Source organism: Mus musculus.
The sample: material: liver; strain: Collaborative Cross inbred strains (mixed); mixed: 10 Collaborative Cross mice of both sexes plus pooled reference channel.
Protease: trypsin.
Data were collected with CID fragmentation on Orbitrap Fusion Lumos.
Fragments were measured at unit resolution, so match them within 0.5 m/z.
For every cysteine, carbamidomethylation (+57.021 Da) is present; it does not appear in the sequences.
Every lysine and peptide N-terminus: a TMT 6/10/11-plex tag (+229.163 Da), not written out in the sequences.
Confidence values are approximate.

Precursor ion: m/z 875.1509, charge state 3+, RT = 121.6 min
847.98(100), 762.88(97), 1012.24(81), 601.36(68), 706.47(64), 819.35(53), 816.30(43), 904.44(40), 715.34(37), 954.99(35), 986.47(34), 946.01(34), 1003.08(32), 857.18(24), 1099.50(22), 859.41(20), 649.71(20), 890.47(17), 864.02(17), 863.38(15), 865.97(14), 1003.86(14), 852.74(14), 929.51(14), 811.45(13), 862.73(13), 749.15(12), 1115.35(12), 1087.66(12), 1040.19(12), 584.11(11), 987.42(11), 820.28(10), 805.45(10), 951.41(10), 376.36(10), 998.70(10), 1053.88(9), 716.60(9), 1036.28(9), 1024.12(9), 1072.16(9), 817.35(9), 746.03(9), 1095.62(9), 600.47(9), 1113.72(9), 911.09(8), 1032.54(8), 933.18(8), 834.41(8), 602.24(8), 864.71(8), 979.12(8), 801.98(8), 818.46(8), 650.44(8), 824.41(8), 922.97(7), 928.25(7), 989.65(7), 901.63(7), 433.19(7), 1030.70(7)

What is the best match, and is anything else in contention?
{"DEGWLAEHMLILGITNPAGK": 0.99}

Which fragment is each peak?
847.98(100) b13(2+), 762.88(97) b11(2+), 1012.24(81) b16(2+), 601.36(68) y4, 706.47(64) b10(2+), 819.35(53) b12(2+), 816.30(43) y6, 904.44(40) b14(2+), 715.34(37) y5, 954.99(35) b15(2+), 986.47(34) y8, 946.01(34) b15-18(2+), 1003.08(32) b16-18(2+), 857.18(24) unassigned, 1099.50(22) y9, 859.41(20) unassigned, 649.71(20) b9(2+), 890.47(17) unassigned, 864.02(17) unassigned, 863.38(15) unassigned, 865.97(14) unassigned, 1003.86(14) unassigned, 852.74(14) unassigned, 929.51(14) y7, 811.45(13) unassigned, 862.73(13) unassigned, 749.15(12) unassigned, 1115.35(12) unassigned, 1087.66(12) unassigned, 1040.19(12) unassigned, 584.11(11) unassigned, 987.42(11) y8+i, 820.28(10) unassigned, 805.45(10) unassigned, 951.41(10) unassigned, 376.36(10) unassigned, 998.70(10) unassigned, 1053.88(9) unassigned, 716.60(9) unassigned, 1036.28(9) unassigned, 1024.12(9) unassigned, 1072.16(9) unassigned, 817.35(9) y6+i, 746.03(9) unassigned, 1095.62(9) unassigned, 600.47(9) unassigned, 1113.72(9) unassigned, 911.09(8) unassigned, 1032.54(8) unassigned, 933.18(8) unassigned, 834.41(8) unassigned, 602.24(8) y4+i, 864.71(8) unassigned, 979.12(8) unassigned, 801.98(8) unassigned, 818.46(8) unassigned, 650.44(8) unassigned, 824.41(8) unassigned, 922.97(7) unassigned, 928.25(7) unassigned, 989.65(7) unassigned, 901.63(7) unassigned, 433.19(7) y2, 1030.70(7) unassigned

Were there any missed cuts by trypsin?
There are none.

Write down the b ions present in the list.
b9, b10, b11, b12, b13, b14, b15 and b16.

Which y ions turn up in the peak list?
y2, y4, y5, y6, y7, y8 and y9.

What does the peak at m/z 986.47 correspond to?
The peak at m/z 986.47 is y8: the last 8 residues (GITNPAGK), charge 1+.